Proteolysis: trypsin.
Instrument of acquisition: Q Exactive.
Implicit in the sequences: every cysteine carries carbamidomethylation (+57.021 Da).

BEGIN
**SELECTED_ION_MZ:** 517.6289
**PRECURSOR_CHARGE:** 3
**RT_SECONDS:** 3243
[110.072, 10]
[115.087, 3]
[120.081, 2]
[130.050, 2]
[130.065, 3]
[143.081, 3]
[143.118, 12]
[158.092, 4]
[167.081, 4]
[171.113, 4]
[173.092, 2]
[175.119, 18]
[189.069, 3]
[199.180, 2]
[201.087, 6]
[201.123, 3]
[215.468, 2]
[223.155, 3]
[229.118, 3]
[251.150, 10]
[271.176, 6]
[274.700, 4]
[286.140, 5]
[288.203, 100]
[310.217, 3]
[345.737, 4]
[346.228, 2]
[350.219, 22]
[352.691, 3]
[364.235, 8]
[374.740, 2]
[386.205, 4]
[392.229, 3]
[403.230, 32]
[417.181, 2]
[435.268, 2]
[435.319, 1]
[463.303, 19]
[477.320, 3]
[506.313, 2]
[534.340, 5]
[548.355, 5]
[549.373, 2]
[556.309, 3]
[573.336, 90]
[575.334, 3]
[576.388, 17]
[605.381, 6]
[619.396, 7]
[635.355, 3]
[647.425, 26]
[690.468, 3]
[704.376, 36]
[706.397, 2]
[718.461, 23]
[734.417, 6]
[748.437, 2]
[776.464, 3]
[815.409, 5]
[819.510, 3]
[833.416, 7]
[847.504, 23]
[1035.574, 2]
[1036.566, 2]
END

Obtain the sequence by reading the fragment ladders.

The 3+ precursor at m/z 517.6289 corresponds to a neutral mass of 1549.865 Da.

Stepping through the y ions from the C-terminus, beginning from water plus a proton (19.018):
y1 175.119: +156.101 = R
y2 288.203: +113.084 = L/I
y3 403.230: +115.027 = D
y5 573.336: +170.106 = perhaps A + V, or G + L/I (order unknown)
y6 704.376: +131.040 = M
y7 833.416: +129.040 = E
Step from the last y ion to MH+: 717.46 = a gap (residues unknown)

In the b series, reading runs from the N-terminus and begins at a proton (1.007):
b? 350.219: +349.212 = a gap (residues unknown)
b? 463.303: +113.084 = L/I
b? 576.388: +113.085 = L/I
b? 647.425: +71.037 = A
b? 718.461: +71.036 = A
b? 847.504: +129.043 = E
b? 1035.574: +188.070 = perhaps G + M, or S + T (order unknown)

Across the two ladders, b 1035.574 to the complement of y 573.336: 57.03 = G
Across the two ladders, b 1035.574 to the complement of y 403.230: 113.08 = L/I

Together the steps give <gap 349.212>LLAAEMGLDLR, with each open stretch written as its mass. L is written for L/I.

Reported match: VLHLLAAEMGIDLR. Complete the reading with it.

349.212 = VLH (calculated 349.211)
Peptide mass: 1549.865 Da (calculated).

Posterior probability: 99%
Peak labels:
- y2, 288.203
- y5, 573.336
- y6, 704.376
- y3, 403.230
- b6, 647.425
- b7, 718.461
- b8, 847.504
- b3, 350.219
- b4, 463.303
- y1, 175.119
- b5, 576.388
- int(GI-CO), 143.118
- H immonium, 110.072
- int(LH), 251.150
- int(LHL), 364.235
- y7, 833.416
- y2-NH3, 271.176
- int(AE), 201.087
- y7-H2O, 815.409
- int(GID), 286.140
- y3-NH3, 386.205
- y1-NH3, 158.092
- int(GI), 171.113
- int(LHLL), 477.320
- int(ID-CO), 201.123
- int(AA), 143.081
- a7, 690.468
- int(LH-CO), 223.155
- int(MG), 189.069
- a8, 819.510
- int(AA-CO), 115.087
- y6^2+, 352.691
- y5-NH3, 556.309
- int(ID), 229.118
- int(AE-CO), 173.092
- int(MGID), 417.181
- int(HLLA), 435.268
- b10, 1035.574